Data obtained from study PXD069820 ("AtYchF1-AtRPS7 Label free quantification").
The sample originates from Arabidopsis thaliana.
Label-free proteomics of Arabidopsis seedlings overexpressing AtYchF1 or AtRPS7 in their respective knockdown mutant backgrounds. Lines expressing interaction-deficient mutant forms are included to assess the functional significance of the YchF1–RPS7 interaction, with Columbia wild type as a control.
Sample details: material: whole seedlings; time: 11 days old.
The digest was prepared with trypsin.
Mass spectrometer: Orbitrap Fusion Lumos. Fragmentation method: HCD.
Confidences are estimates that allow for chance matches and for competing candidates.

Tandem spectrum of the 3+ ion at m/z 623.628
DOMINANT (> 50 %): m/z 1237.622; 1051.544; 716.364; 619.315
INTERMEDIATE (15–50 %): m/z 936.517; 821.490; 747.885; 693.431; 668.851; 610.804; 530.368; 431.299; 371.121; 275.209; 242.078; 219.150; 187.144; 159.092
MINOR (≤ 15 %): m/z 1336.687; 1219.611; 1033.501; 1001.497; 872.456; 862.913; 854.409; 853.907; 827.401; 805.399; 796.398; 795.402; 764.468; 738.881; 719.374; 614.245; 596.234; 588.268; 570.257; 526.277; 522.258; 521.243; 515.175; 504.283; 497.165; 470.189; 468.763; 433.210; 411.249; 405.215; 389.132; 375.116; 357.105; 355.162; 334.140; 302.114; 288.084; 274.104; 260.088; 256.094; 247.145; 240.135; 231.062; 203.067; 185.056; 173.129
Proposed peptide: GSDDGTVWDDGAYVGVKK, probability 99%
Chemical formula: C81H121N21O30; Calculated mass: 1867.8588 Da; Intensity explained: 67%; Backbone bonds with an ion: 14 of 17; From protein: PYK10-binding protein 1 (PBP1, O04314); Measured neutral mass: 1867.862 Da; Order not fixed by the main ion series: G1-S2, G15-V16
Matched peaks: 159.092 = imm(W), 185.056 = internal-SD-H2O, 203.067 = internal-SD, 231.062 = internal-DD, 242.078 = b3-H2O+, 256.094 = internal-DGT-H2O, 260.088 = b3+, 274.104 = internal-DGT, 275.209 = y2+, 288.084 = internal-DDG, 302.114 = internal-WD, 357.105 = b4-H2O+, 375.116 = b4+, 389.132 = internal-DDGT, 411.249 = y8++, 431.299 = y4+, 468.763 = y9++, 515.175 = b6-H2O+, 526.277 = y10++, 530.368 = y5+, 610.804 = y11-NH3++, 614.245 = b7-H2O+, 619.315 = y11++, 668.851 = y12++, 693.431 = y6+, 719.374 = y13++, 738.881 = y14-H2O++, 747.885 = y14++, 764.468 = y7+, 796.398 = y15-H2O++, 805.399 = y15++, 821.490 = y8+, 853.907 = y16-H2O++, 854.409 = y16-H2O++ 13C, 862.913 = y16++, 936.517 = y9+, 1051.544 = y10+, 1219.611 = y11-H2O+, 1237.622 = y11+, 1336.687 = y12+